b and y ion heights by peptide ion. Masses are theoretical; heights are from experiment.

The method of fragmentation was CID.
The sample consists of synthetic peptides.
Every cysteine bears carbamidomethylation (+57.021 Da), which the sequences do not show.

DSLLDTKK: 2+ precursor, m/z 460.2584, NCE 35
147.113 5 y1
203.066 14 b2
275.208 3 y2
302.687 1 y5²⁺
316.150 25 b3
359.229 35 y6²⁺
376.255 35 y3
402.745 69 y7²⁺
429.234 13 b4
491.282 60 y4
544.261 10 b5
604.366 100 y5
645.309 6 b6
717.451 37 y6
773.404 2 b7

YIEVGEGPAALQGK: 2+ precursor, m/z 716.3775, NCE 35
204.134 2 y2
277.155 17 b2
332.193 8 y3
342.706 2 y7²⁺
406.197 28 b3
445.277 20 y4
464.248 2 y10²⁺
505.266 20 b4
513.783 2 y11²⁺
516.314 11 y5
562.287 7 b5
578.304 24 y12²⁺
587.351 2 y6
634.846 4 y13²⁺
684.404 33 y7
691.330 25 b6
741.425 62 y8
748.351 12 b7
870.468 23 y9
916.441 6 b9
927.489 100 y10
987.478 17 b10
1026.558 44 y11
1100.562 13 b11
1155.600 32 y12
1228.621 17 b12
1285.642 2 b13

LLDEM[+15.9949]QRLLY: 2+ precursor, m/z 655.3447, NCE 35
227.175 4 b2
295.165 9 y2
342.202 3 b3
408.249 1 y3
451.724 14 b7²⁺
471.245 1 b4
508.266 75 b8²⁺
542.261 10 y8²⁺
564.808 100 b9²⁺
598.803 2 y9²⁺
618.280 2 b5
692.409 4 y5
746.339 2 b6
839.444 4 y6
902.440 13 b7
968.487 3 y7
1015.524 30 b8
1083.514 13 y8
1128.608 6 b9

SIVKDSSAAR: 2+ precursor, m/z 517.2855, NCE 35
175.119 3 y1
201.123 25 b2
246.156 1 y2
300.192 8 b3
317.193 2 y3
359.193 5 b7²⁺
367.693 34 y7²⁺
404.225 7 y4
417.227 100 y8²⁺
428.287 1 b4
473.769 5 y9²⁺
491.257 37 y5
543.314 12 b5
606.284 96 y6
630.346 2 b6
717.378 2 b7
734.379 50 y7
833.448 33 y8
859.452 1 b9

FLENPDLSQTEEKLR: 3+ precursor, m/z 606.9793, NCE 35
261.160 15 b2
390.202 3 b3
495.764 5 y8²⁺
504.245 7 b4
552.306 5 y9²⁺
658.346 34 y11²⁺
715.368 48 y12²⁺
716.325 7 b6
779.889 100 y13²⁺
829.409 2 b7
836.431 17 y14²⁺

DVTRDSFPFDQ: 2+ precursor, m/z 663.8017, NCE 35
262.103 3 y2
472.251 2 b4
506.225 86 y4
556.754 2 y9²⁺
587.278 1 b5
590.767 3 b10²⁺
653.293 3 y5
674.310 5 b6
821.379 100 b7
855.352 1 y7
918.432 1 b8
1065.500 7 b9
1112.501 2 y9
1180.527 8 b10

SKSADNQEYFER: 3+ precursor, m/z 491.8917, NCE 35
175.119 4 y1
216.134 14 b2
226.119 4 y3²⁺
302.140 4 b6²⁺
304.162 14 y2
307.650 23 y4²⁺
366.170 33 b7²⁺
372.172 6 y5²⁺
374.203 5 b4
430.691 93 b8²⁺
436.201 6 y6²⁺
451.230 64 y3
512.223 27 b9²⁺
550.736 3 y8²⁺
585.757 12 b10²⁺
586.254 10 y9²⁺
603.273 7 b6
614.293 100 y4
629.770 15 y10²⁺
650.278 3 b11²⁺
731.332 8 b7
743.336 32 y5
860.374 11 b8
1023.438 1 b9

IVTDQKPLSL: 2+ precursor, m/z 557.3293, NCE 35
213.160 27 b2
219.134 6 y2
314.207 6 b3
400.729 2 y7²⁺
429.271 20 y4
451.253 28 y8²⁺
491.782 40 b9²⁺
500.787 8 y9²⁺
685.424 23 y6
800.451 13 y7
895.525 12 b8
901.499 100 y8
982.557 4 b9
1000.567 3 y9

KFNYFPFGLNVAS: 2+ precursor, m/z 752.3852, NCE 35
390.198 9 y4
553.277 15 b4
560.304 24 y6
664.345 24 b11²⁺
699.864 33 b12²⁺
700.345 100 b5
707.372 6 y7
804.425 39 y8
944.466 6 b7
951.493 12 y9
1114.557 12 y10
1228.600 6 y11
1327.683 3 b11

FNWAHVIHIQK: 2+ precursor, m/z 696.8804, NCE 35
262.119 12 b2
275.171 10 y2
378.185 2 b6²⁺
388.255 15 y3
437.767 13 y7²⁺
448.198 21 b3
473.285 4 y8²⁺
503.256 17 b8²⁺
519.235 9 b4
525.314 45 y4
559.798 10 b9²⁺
566.325 56 y9²⁺
623.828 100 b10²⁺
638.398 41 y5
656.294 22 b5
737.467 35 y6
755.362 38 b6
868.446 43 b7
874.526 66 y7
945.563 35 y8
1005.505 26 b8
1118.589 37 b9
1131.642 11 y9
1246.648 10 b10

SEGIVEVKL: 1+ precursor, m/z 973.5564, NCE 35
274.103 4 b3
359.265 31 y3
387.187 14 b4
486.256 24 b5
488.308 25 y4
587.376 45 y5
615.298 80 b6
700.460 4 y6
714.367 100 b7
757.482 56 y7
842.462 18 b8
886.524 1 y8

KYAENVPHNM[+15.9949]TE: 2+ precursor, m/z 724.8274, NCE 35
292.166 2 b2
363.203 3 b3
396.144 2 y3
470.238 2 b8²⁺
492.245 8 b4
510.186 7 y4
527.259 10 b9²⁺
579.248 3 y10²⁺
600.777 26 b10²⁺
606.288 2 b5
647.245 7 y5
651.301 19 b11²⁺
660.780 8 y11²⁺
705.357 59 b6
744.298 100 y6
802.409 4 b7
843.367 8 y7
939.468 25 b8
957.409 10 y8
1053.511 9 b9
1086.452 6 y9
1157.489 14 y10
1320.552 13 y11

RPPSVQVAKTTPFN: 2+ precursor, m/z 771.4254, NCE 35
254.161 3 b2
280.129 3 y2
377.182 55 y3
478.230 17 y4
532.814 4 b10²⁺
537.314 7 b5
552.806 3 y10²⁺
579.277 1 y5
583.338 8 b11²⁺
631.864 5 b12²⁺
665.373 13 b6
693.375 12 y13²⁺
705.399 35 b13²⁺
707.372 17 y6
764.441 11 b7
835.478 56 b8
877.478 1 y8
963.573 51 b9
1005.536 1 y9
1064.621 24 b10
1165.669 100 b11
1385.742 3 y13